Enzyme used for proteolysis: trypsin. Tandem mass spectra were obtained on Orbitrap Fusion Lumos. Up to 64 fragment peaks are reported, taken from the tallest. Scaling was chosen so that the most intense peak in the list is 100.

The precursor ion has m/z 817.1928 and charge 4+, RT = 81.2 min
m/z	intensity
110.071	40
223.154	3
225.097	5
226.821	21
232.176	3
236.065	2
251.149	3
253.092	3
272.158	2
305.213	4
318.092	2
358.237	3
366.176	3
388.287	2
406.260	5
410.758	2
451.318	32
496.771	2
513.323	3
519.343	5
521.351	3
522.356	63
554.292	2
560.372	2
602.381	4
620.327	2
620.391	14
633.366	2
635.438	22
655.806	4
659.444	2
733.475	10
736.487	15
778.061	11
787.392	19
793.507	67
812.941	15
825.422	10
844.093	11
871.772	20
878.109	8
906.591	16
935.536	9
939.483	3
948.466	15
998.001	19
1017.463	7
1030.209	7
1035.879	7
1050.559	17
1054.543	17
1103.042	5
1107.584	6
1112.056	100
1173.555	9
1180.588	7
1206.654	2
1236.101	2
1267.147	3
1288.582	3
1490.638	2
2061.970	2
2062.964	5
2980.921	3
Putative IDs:
1. (+304.21)-TLTISDN(+0.98)GVGMTRDEVIDHLGTIAK(+304.21) - 99%
Modifications: a TMTpro tag on the N-terminus, deamidation on N7 and a TMTpro tag on K25 | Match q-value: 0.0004 | Observed mass: 3264.742 Da
Fragment assignments:
Imm-H: 110.071
int HL-CO: 223.154
int DH-CO: 225.097
int HL: 251.149
int DH: 253.092
int LGT: 272.158
intact tag: 305.213
int SDN(+0.98): 318.092
int IDH: 366.176
b1: 406.260
y1: 451.318
y7-H2O++: 513.323
b2: 519.343
y2: 522.356
b3-H2O: 602.381
b3: 620.391
y3: 635.438
b4: 733.475
y4: 736.487
b19+++: 787.392
y5: 793.507
precursor-NH3++++: 812.941
b21+++: 844.093
y6: 906.591
b6: 935.536
b15++: 948.466
b16++: 998.001
b7: 1050.559
b17++: 1054.543
b18-H2O++: 1103.042
b8: 1107.584
b18++: 1112.056
b19++: 1180.588
b9: 1206.654
y21++: 1267.147